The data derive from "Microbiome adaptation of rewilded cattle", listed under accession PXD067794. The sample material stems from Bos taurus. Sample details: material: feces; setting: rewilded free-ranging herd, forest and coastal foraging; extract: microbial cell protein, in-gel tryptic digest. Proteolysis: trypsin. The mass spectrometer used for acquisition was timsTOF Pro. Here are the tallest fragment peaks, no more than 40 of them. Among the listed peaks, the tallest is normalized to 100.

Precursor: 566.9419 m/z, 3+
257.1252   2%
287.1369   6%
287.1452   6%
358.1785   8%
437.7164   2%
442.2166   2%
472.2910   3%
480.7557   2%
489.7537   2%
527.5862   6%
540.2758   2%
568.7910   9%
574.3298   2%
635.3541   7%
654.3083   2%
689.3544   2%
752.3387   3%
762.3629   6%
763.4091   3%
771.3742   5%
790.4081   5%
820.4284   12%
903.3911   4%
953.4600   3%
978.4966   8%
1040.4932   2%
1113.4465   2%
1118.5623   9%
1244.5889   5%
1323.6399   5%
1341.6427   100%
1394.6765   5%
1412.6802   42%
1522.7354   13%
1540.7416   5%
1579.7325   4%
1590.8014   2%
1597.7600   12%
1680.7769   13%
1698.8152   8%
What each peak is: y(5) at 574.3298, y(6) +D at 689.3544, y(7) +T at 790.4081, y(8) +Y at 953.4600, y(9) +S at 1040.4932, y(11) +GF at 1244.5889, y(12) +P at 1341.6427, y(13) +A at 1412.6802, y(14) +Q at 1540.7416, y(15) +G at 1597.7600, b(3) +TGQ at 287.1369, b(4) +A at 358.1785, y(12)-H2O at 1323.6399, y(13)-H2O at 1394.6765, y(14)-H2O at 1522.7354, y(14)-NH3++ at 762.3629, y(15)-H2O at 1579.7325, precursor at 1698.8152, int GQA at 257.1252
Likeliest peptide: TGQAPGFSYTDANKNK, probability 99%
Monoisotopic mass: 1697.8009 Da
Matched intensity: 69%
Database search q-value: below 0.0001
Organism: Bos taurus
Precursor neutral mass: 1697.804 Da